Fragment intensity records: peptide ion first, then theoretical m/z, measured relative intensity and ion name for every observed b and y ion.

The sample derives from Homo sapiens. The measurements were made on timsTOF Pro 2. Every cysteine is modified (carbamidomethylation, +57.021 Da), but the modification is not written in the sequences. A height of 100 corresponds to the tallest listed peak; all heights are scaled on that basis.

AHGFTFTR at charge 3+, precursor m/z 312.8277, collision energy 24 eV
<pre>
209.103 26.4 b2
262.645 38.5 y4^2+
266.125 31.6 b3
276.167 37.0 y2
413.193 18.8 b4
423.235 100.0 y3
514.241 25.2 b5
524.283 11.9 y4
671.351 10.6 y5
</pre>

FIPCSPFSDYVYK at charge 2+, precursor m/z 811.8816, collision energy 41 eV
<pre>
310.176 11.1 y2
409.245 27.0 y3
572.308 42.0 y4
605.275 38.5 b5
687.335 28.8 y5
774.367 27.4 y6
921.435 53.5 y7
1018.488 100.0 y8
1105.520 33.6 y9
1265.551 55.8 y10
1362.604 40.3 y11
1475.688 21.2 y12
1476.650 11.5 b12
</pre>

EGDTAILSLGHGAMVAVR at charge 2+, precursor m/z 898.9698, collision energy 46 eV
<pre>
302.098 87.3 b3
444.293 61.8 y4
474.183 58.8 b5
575.333 45.1 y5
587.267 79.4 b6
646.370 55.9 y6
700.351 100.0 b7
703.392 51.0 y7
787.383 61.8 b8
840.451 60.8 y8
897.472 70.6 y9
900.467 70.6 b9
1010.556 37.3 y10
1094.548 8.8 b11
1097.588 42.2 y11
1210.672 60.8 y12
1353.647 52.0 b14
</pre>

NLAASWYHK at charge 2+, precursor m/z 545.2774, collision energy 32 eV
<pre>
284.172 41.3 y2
299.171 40.4 b3
370.208 45.9 b4
447.235 62.1 y3
457.241 39.6 b5
633.314 19.6 y4
720.346 21.7 y5
791.383 32.3 y6
862.421 100.0 y7
943.442 10.6 b8
975.505 27.7 y8
</pre>

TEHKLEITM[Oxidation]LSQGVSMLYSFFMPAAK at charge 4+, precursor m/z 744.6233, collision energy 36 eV
<pre>
289.187 34.9 y3
386.240 92.2 y4
426.235 56.6 b7^2+
496.251 41.1 b4
517.280 100.0 y5
531.260 81.4 y9^2+
650.334 91.5 b11^2+
664.349 79.8 y6
714.364 84.5 b12^2+
738.378 62.8 b6
742.874 72.1 b13^2+
792.409 69.8 b14^2+
811.417 60.4 y7
835.925 93.0 b15^2+
838.912 14.7 y15^2+
851.462 43.4 b7
898.449 84.5 y8
901.445 88.4 b16^2+
952.510 16.3 b8
957.987 44.2 b17^2+
1061.512 75.2 y9
1063.012 8.5 y19^2+
1156.569 49.6 b20^2+
1174.597 45.7 y10
1230.103 51.2 b21^2+
1392.669 91.5 y12
1491.737 41.1 y13
</pre>

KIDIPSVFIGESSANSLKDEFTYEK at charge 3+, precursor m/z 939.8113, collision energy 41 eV
<pre>
357.213 31.0 b3
470.297 100.0 b4
816.377 42.7 y6
900.519 26.3 b8
931.404 29.8 y7
1174.568 25.1 y21^2+
1231.110 60.3 y22^2+
1373.658 46.8 y11
</pre>

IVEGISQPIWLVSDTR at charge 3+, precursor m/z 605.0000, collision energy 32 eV
<pre>
213.160 59.6 b2
399.224 36.3 b4
651.346 50.2 y11^2+
707.888 60.1 y12^2+
727.398 43.5 b7
736.399 60.5 y13^2+
800.920 100.0 y14^2+
850.454 34.5 y15^2+
1301.685 34.1 y11
</pre>

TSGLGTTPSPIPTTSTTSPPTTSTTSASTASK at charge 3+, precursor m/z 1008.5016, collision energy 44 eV
<pre>
618.309 66.4 b7
668.833 100.0 y14^2+
802.394 41.8 b9
1012.531 49.2 b11
1203.598 45.9 y25^2+
1239.606 42.6 y13
</pre>

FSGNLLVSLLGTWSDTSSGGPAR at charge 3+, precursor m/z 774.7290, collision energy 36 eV
<pre>
235.108 12.3 b2
343.209 33.5 y3
400.230 18.7 y4
406.172 23.0 b4
424.199 29.7 y9^2+
457.252 15.3 y5
519.256 29.9 b5
544.284 46.6 y6
560.755 22.3 y11^2+
611.278 35.3 y12^2+
631.316 51.9 y7
632.340 36.1 b6
639.789 10.7 y13^2+
696.331 21.7 y14^2+
731.409 34.8 b7
732.363 64.9 y8
752.873 17.4 y15^2+
796.389 15.9 y16^2+
818.441 30.7 b8
845.923 36.6 y17^2+
847.390 32.5 y9
902.465 23.0 y18^2+
931.525 24.5 b9
934.422 100.0 y10
1044.540 20.7 y21^2+
1044.609 10.5 b10
1101.630 18.9 b11
1120.502 33.3 y11
1202.678 11.8 b12
1221.549 7.4 y12
1278.571 21.0 y13
1391.655 5.4 y14
1504.739 13.5 y15
</pre>

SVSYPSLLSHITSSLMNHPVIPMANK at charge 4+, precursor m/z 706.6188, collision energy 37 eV
<pre>
261.156 49.6 y2
274.140 28.6 b3
332.193 41.7 y3
435.249 16.9 y8^2+
463.233 22.2 y4
503.779 30.4 y9^2+
560.286 100.0 y5
560.800 24.8 y10^2+
643.343 24.4 b12^2+
673.370 44.7 y6
726.379 22.6 y13^2+
734.372 36.1 b7
769.895 34.2 y14^2+
772.439 24.4 y7
820.418 24.4 y15^2+
869.491 37.6 y8
876.960 24.8 y16^2+
909.459 3.4 b17^2+
945.490 42.1 y17^2+
989.006 36.8 y18^2+
1006.550 29.7 y9
1045.548 26.3 y19^2+
1120.593 8.3 y10
1194.132 42.5 y22^2+
1364.718 26.7 y12
1538.782 22.2 y14
</pre>

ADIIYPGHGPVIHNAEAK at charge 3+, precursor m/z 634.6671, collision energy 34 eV
<pre>
300.155 50.3 b3
413.239 40.9 b4
418.230 39.2 y4
586.812 49.1 y11^2+
615.323 53.2 y12^2+
663.849 74.9 y13^2+
669.331 45.6 y6
745.381 100.0 y14^2+
782.416 51.5 y7
801.923 46.2 y15^2+
867.436 24.6 b8
915.979 32.2 y17^2+
978.537 38.6 y9
1035.558 25.7 y10
</pre>

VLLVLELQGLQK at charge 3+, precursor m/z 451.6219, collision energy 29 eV
<pre>
213.160 55.4 b2
275.171 35.3 y2
326.244 31.0 b3
388.255 19.6 y3
425.312 28.3 b4
445.277 56.5 y4
570.853 4.9 y10^2+
573.336 16.3 y5
686.420 100.0 y6
928.546 28.8 y8
</pre>

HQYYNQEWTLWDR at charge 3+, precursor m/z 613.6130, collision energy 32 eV
<pre>
266.125 17.1 b2
290.146 13.6 y2
296.629 8.8 b4^2+
353.651 27.8 b5^2+
417.680 24.2 b6^2+
429.188 39.9 b3
476.225 46.8 y3
482.201 12.6 b7^2+
575.241 17.4 b8^2+
589.309 44.6 y4
592.251 54.4 b4
625.765 14.0 b9^2+
690.357 70.7 y5
706.294 38.9 b5
787.357 9.2 y11^2+
834.353 21.4 b6
876.436 100.0 y6
963.396 47.9 b7
1005.479 19.3 y7
1133.537 7.4 y8
1149.475 10.9 b8
1250.522 4.8 b9
</pre>

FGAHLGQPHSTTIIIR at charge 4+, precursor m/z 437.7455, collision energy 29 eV
<pre>
288.203 25.6 y2
401.287 100.0 y3
470.782 30.2 y8^2+
473.238 32.2 b9^2+
514.371 45.8 y4
516.754 46.2 b10^2+
519.309 41.9 y9^2+
567.278 49.2 b11^2+
583.299 24.6 b6
611.849 23.9 y11^2+
615.419 34.2 y5
711.357 47.2 b7
716.466 9.6 y6
803.499 26.9 y7
808.410 28.9 b8
940.557 24.9 y8
945.469 3.3 b9
1032.501 19.6 b10
1037.610 23.6 y9
1234.596 22.6 b12
</pre>